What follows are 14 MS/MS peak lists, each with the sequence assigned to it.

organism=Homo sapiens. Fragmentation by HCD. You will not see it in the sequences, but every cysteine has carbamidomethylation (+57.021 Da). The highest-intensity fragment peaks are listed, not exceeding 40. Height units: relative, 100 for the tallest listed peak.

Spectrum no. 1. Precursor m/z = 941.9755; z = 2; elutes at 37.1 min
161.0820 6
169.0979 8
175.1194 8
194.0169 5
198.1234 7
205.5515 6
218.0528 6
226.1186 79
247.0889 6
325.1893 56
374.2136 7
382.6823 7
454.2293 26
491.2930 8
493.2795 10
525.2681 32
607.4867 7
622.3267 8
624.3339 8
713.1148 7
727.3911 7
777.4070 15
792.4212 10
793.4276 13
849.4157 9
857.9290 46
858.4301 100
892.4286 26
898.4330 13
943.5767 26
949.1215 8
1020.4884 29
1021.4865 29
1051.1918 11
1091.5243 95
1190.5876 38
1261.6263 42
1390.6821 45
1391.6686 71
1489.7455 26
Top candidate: PAPQVEAVAQDQFQGAAR
Match probability: 99%
Peak labels: 169.10 -> b2, 175.12 -> y1, 198.12 -> internal-PQ-CO, 226.12 -> internal-PQ, 325.19 -> internal-PQV, 374.21 -> y4, 454.23 -> internal-PQVE, 493.28 -> b5, 525.27 -> internal-PQVEA, 622.33 -> b6, 624.33 -> internal-PQVEAV, 777.41 -> y7, 792.42 -> b8, 849.42 -> y16-NH3²⁺, 857.93 -> y16²⁺, 892.43 -> y8, 1020.49 -> y9, 1021.49 -> y9 M+1, 1091.52 -> y10, 1190.59 -> y11, 1261.63 -> y12, 1390.68 -> y13, 1489.75 -> y14

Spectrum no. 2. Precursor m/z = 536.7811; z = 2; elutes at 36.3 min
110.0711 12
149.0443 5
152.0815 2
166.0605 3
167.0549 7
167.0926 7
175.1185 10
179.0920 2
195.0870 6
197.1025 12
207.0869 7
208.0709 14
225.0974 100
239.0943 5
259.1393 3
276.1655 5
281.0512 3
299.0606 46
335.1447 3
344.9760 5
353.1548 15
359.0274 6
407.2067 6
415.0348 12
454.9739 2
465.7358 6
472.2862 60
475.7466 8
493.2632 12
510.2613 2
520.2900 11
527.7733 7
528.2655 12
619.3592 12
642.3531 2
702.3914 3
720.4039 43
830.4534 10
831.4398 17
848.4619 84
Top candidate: SHQTVLMTR
Match probability: 99%
Peak labels: 110.07 -> immonium H, 175.12 -> y1, 197.10 -> a2, 207.09 -> b2-H2O, 225.10 -> b2, 259.14 -> y2-NH3, 276.17 -> y2, 335.14 -> b3-H2O, 353.15 -> b3, 407.21 -> y3, 493.26 -> y8²⁺, 520.29 -> y4, 527.77 -> prec-H2O²⁺, 528.27 -> prec-NH3²⁺, 619.36 -> y5, 702.39 -> y6-H2O, 720.40 -> y6, 830.45 -> y7-H2O, 831.44 -> y7-NH3, 848.46 -> y7

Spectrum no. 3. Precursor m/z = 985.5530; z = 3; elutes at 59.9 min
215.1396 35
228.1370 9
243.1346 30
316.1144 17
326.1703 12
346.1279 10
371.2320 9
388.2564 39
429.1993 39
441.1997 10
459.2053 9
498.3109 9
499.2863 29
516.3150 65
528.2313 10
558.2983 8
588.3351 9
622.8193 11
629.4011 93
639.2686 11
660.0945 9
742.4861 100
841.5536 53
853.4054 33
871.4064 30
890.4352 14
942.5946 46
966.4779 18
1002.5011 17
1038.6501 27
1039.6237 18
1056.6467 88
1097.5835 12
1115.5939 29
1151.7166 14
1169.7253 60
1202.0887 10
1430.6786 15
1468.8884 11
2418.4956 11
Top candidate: NKELTDESLTLLEADILNTVLLQQLK
Match probability: 90%
Peak labels: 215.14 -> internal-LT, 228.14 -> internal-LN, 243.13 -> internal-EL, 316.11 -> internal-EAD, 346.13 -> internal-TDE, 371.23 -> y3-NH3, 388.26 -> y3, 429.20 -> internal-LEAD, 499.29 -> y4-NH3, 516.32 -> y4, 622.82 -> b11²⁺, 629.40 -> y5, 742.49 -> y6, 841.55 -> y7, 942.59 -> y8, 1038.65 -> y9-H2O, 1039.62 -> y9-NH3, 1056.65 -> y9, 1151.72 -> y10-H2O, 1169.73 -> y10, 1468.89 -> y13

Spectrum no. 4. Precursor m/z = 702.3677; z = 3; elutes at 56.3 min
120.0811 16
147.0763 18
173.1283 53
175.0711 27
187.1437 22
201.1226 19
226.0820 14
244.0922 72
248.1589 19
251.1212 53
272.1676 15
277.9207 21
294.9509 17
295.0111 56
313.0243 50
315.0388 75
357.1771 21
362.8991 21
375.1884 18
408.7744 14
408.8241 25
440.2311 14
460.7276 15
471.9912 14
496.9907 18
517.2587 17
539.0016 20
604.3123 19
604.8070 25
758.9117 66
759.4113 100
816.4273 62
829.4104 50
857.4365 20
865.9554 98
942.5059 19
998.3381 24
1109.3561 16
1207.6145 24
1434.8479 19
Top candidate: SSSIVDLPVHQLSSPFYTK
Match probability: 90%
Peak labels: 120.08 -> immonium F, 147.08 -> a2, 173.13 -> internal-SI-CO, 175.07 -> b2, 201.12 -> internal-SI, 244.09 -> b3-H2O, 248.16 -> y2, 357.18 -> b4-H2O, 375.19 -> b4, 604.31 -> y10²⁺, 758.91 -> y13²⁺, 759.41 -> y13²⁺ M+1, 816.43 -> y14²⁺, 829.41 -> y7, 857.44 -> y15-NH3²⁺, 865.96 -> y15²⁺, 942.51 -> y8, 1207.61 -> y10

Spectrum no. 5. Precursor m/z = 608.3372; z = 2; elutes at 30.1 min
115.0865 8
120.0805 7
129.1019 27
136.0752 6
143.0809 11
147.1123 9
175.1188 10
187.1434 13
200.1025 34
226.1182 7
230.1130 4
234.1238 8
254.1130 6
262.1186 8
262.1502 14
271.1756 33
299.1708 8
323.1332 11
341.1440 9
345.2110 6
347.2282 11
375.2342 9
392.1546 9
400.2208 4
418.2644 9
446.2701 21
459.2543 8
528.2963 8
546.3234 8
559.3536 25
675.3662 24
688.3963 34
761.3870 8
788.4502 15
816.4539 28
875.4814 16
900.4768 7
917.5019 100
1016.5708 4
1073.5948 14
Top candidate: AAGVTQELAISR
Match probability: 99%
Peak labels: 115.09 -> a2, 143.08 -> b2, 175.12 -> y1, 200.10 -> b3, 230.11 -> internal-TQ, 262.15 -> y2, 271.18 -> a4, 299.17 -> b4, 375.23 -> y3, 400.22 -> b5, 446.27 -> y4, 459.25 -> y8²⁺, 528.30 -> y10-H2O²⁺, 559.35 -> y5, 688.40 -> y6, 816.45 -> y7, 900.48 -> y8-NH3, 917.50 -> y8, 1016.57 -> y9, 1073.59 -> y10

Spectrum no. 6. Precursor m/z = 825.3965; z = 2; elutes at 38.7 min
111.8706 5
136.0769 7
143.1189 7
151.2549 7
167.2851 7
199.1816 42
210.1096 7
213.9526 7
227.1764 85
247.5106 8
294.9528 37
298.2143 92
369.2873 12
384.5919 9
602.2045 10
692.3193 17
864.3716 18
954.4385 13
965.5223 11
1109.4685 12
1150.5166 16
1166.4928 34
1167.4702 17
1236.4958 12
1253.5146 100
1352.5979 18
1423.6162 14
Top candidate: LLAVSGMNGDNTDSQK
Match probability: 90%
Peak labels: 199.18 -> a2, 227.18 -> b2, 298.21 -> b3, 692.32 -> y6, 864.37 -> y8, 1109.47 -> y10, 1166.49 -> y11, 1236.50 -> y12-NH3, 1253.51 -> y12, 1352.60 -> y13, 1423.62 -> y14

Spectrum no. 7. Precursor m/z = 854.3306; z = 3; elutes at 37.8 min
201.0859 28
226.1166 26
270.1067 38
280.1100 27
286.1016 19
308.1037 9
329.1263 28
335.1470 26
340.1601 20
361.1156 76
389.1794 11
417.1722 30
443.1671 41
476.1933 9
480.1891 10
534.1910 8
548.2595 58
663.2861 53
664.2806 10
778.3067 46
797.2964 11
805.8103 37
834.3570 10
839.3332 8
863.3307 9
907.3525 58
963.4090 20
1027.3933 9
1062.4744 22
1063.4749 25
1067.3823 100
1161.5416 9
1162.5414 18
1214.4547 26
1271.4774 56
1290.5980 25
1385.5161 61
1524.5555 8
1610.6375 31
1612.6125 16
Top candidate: AECFPACNPQNGFCEDDNVCR via the M+1 peak
Match probability: 85%
Peak labels: 201.09 -> b2, 226.12 -> internal-PQ, 280.11 -> internal-CF-CO, 308.10 -> internal-CF, 329.13 -> internal-PAC, 335.15 -> y2, 340.16 -> internal-NPQ, 361.12 -> b3, 443.17 -> internal-PACN, 476.19 -> internal-CFPA, 534.19 -> y8²⁺, 548.26 -> y4, 663.29 -> y5, 778.31 -> y6, 797.30 -> y13-NH3²⁺, 805.81 -> y13²⁺, 907.35 -> y7, 1067.38 -> y8, 1214.45 -> y9, 1271.48 -> y10, 1385.52 -> y11, 1610.64 -> y13

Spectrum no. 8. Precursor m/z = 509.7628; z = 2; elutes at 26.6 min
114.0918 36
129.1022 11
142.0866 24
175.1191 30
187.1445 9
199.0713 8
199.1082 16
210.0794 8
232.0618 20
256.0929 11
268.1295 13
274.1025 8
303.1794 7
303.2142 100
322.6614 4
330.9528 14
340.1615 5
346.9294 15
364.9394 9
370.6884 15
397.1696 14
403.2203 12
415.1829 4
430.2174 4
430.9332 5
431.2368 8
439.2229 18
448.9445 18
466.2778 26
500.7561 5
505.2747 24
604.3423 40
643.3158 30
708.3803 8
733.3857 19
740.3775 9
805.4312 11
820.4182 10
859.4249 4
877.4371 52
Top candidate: (+42.01)-VGSEVSDKR
Match probability: 99%
Peak labels: 114.09 -> a1, 142.09 -> b1, 175.12 -> y1, 199.11 -> b2, 256.09 -> internal-GSE-H2O, 268.13 -> b3-H2O, 274.10 -> internal-GSE, 303.21 -> y2, 397.17 -> b4-H2O, 415.18 -> b4, 430.22 -> y8-H2O²⁺, 439.22 -> y8²⁺, 500.76 -> prec-H2O²⁺, 505.27 -> y4, 604.34 -> y5, 733.39 -> y6, 820.42 -> y7, 859.42 -> y8-H2O, 877.44 -> y8

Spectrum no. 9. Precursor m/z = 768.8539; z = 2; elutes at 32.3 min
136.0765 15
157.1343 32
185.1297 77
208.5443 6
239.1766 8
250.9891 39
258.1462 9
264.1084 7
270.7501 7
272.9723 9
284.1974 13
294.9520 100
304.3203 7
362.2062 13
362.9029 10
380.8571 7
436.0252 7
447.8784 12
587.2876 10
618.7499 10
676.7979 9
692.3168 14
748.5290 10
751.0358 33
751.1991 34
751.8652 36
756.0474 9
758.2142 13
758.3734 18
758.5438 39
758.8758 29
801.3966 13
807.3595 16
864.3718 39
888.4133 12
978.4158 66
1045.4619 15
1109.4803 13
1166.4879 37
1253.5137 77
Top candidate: LAVSGMNGDNTDSQK
Match probability: 99%
Peak labels: 157.13 -> a2, 185.13 -> b2, 258.15 -> y2-NH3, 284.20 -> b3, 362.21 -> y3, 618.75 -> y12-NH3²⁺, 676.80 -> y13²⁺, 692.32 -> y6, 807.36 -> y7, 864.37 -> y8, 978.42 -> y9, 1109.48 -> y10, 1166.49 -> y11, 1253.51 -> y12

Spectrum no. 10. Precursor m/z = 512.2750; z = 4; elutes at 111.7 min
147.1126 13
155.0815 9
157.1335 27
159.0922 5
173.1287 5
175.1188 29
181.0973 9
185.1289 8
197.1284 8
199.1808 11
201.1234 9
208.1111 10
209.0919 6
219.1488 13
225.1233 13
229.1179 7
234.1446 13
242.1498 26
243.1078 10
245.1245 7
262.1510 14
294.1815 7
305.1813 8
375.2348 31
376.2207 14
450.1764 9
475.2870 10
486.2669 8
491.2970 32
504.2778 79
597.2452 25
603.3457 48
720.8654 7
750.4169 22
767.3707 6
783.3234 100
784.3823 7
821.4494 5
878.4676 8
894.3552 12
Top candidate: (+42.01)-ENVKAINQQTGAFVEISR
Match probability: 90%
Peak labels: 175.12 -> y1, 245.12 -> y2-NH3, 262.15 -> y2, 375.23 -> y3, 486.27 -> y4-H2O, 504.28 -> y4, 603.35 -> y5, 750.42 -> y6, 821.45 -> y7, 878.47 -> y8

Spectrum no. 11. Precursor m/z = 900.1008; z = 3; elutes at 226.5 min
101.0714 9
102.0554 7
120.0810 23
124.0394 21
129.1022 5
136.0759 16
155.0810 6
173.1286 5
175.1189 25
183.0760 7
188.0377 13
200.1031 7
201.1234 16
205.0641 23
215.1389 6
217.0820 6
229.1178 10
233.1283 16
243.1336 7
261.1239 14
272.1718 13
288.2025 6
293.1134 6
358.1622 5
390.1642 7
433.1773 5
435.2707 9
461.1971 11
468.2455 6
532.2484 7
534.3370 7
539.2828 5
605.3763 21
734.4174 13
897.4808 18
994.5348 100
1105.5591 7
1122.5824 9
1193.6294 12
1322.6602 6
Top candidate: GM(+15.99)LDVADESLTDLEAQPYEAVFLR
Match probability: 99%
Peak labels: 101.07 -> immonium Q, 102.06 -> immonium E, 120.08 -> immonium F, 136.08 -> immonium Y, 173.13 -> internal-SL-CO, 175.12 -> y1, 200.10 -> internal-AQ, 201.12 -> internal-SL, 205.06 -> b2, 215.14 -> internal-LT, 217.08 -> internal-ES, 229.12 -> internal-LD, 243.13 -> internal-LE, 261.12 -> internal-M(+15.99)L, 288.20 -> y2, 293.11 -> internal-YE, 358.16 -> internal-DLE, 390.16 -> internal-PYE, 433.18 -> b4, 435.27 -> y3, 468.25 -> b5-CH4SO, 532.25 -> b5, 534.34 -> y4, 539.28 -> b6-CH4SO, 605.38 -> y5, 734.42 -> y6, 897.48 -> y7, 994.53 -> y8, 1105.56 -> y9-NH3, 1122.58 -> y9, 1193.63 -> y10, 1322.66 -> y11

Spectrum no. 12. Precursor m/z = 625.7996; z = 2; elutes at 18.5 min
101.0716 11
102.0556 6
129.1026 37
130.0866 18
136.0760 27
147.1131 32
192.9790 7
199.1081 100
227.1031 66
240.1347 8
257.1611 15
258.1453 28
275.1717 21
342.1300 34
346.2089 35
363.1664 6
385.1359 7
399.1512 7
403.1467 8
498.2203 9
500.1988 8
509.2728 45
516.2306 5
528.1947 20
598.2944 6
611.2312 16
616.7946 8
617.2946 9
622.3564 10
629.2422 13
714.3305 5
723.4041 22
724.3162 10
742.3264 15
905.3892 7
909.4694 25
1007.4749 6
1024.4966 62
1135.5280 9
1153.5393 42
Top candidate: PEDGETIYAQK
Match probability: 99%
Peak labels: 101.07 -> immonium Q, 102.06 -> immonium E, 129.10 -> y1-H2O, 130.09 -> y1-NH3, 136.08 -> immonium Y, 147.11 -> y1, 199.11 -> a2, 227.10 -> b2, 257.16 -> y2-H2O, 258.15 -> y2-NH3, 275.17 -> y2, 342.13 -> b3, 346.21 -> y3, 363.17 -> internal-YAQ, 399.15 -> b4, 403.15 -> internal-DGET, 500.20 -> a5, 509.27 -> y4, 528.19 -> b5, 611.23 -> b6-H2O, 616.79 -> prec-H2O²⁺, 617.29 -> prec-H2O²⁺ M+1, 622.36 -> y5, 629.24 -> b6, 714.33 -> a7, 723.40 -> y6, 724.32 -> b7-H2O, 742.33 -> b7, 905.39 -> b8, 909.47 -> y8, 1007.47 -> y9-NH3, 1024.50 -> y9, 1135.53 -> y10-H2O, 1153.54 -> y10

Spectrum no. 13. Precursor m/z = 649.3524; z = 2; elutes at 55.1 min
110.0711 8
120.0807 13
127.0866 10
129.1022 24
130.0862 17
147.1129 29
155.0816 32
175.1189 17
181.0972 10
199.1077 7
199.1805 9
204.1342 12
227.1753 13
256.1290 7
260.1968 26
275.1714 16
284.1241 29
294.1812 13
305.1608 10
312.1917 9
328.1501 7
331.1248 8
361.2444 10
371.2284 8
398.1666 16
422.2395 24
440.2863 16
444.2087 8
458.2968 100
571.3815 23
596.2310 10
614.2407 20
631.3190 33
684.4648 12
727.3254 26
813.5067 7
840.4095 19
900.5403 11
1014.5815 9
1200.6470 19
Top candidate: PGENSEILPTLK
Match probability: 99%
Peak labels: 127.09 -> a2, 129.10 -> y1-H2O, 130.09 -> y1-NH3, 147.11 -> y1, 155.08 -> b2, 181.10 -> internal-PT-H2O, 199.11 -> internal-PT, 199.18 -> internal-IL-CO, 227.18 -> internal-IL, 256.13 -> a3, 260.20 -> y2, 284.12 -> b3, 294.18 -> internal-LPT-H2O, 312.19 -> internal-LPT, 331.12 -> internal-ENS, 361.24 -> y3, 398.17 -> b4, 440.29 -> y4-H2O, 444.21 -> internal-NSEI, 458.30 -> y4, 571.38 -> y5, 596.23 -> b6-H2O, 614.24 -> b6, 684.46 -> y6, 727.33 -> b7, 813.51 -> y7, 840.41 -> b8, 900.54 -> y8, 1014.58 -> y9, 1200.65 -> y11

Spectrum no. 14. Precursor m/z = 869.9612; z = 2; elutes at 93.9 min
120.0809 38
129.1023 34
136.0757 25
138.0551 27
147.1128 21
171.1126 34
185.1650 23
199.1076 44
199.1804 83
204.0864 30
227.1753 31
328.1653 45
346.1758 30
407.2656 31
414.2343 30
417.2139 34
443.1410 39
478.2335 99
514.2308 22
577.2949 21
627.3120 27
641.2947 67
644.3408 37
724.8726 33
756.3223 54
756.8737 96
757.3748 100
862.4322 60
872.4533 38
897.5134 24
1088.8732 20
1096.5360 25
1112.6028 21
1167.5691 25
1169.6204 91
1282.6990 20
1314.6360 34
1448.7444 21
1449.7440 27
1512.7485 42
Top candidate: IIPTFANLIDYPSM(+15.99)K
Match probability: 99%
Peak labels: 120.08 -> immonium F, 129.10 -> y1-H2O, 136.08 -> immonium Y, 147.11 -> y1, 171.11 -> internal-PT-CO, 199.11 -> internal-PT, 199.18 -> a2, 227.18 -> b2, 328.17 -> internal-PTF-H2O, 346.18 -> internal-PTF, 407.27 -> b4-H2O, 414.23 -> y4-CH4SO, 417.21 -> internal-PTFA, 478.23 -> y4, 577.29 -> y5-CH4SO, 641.29 -> y5, 644.34 -> internal-PTFANL, 724.87 -> y13-CH4SO²⁺, 756.32 -> y6, 756.87 -> y13²⁺, 757.37 -> y13²⁺ M+1, 1096.54 -> y9, 1167.57 -> y10, 1314.64 -> y11, 1448.74 -> y13-CH4SO, 1449.74 -> y13-CH4SO M+1, 1512.75 -> y13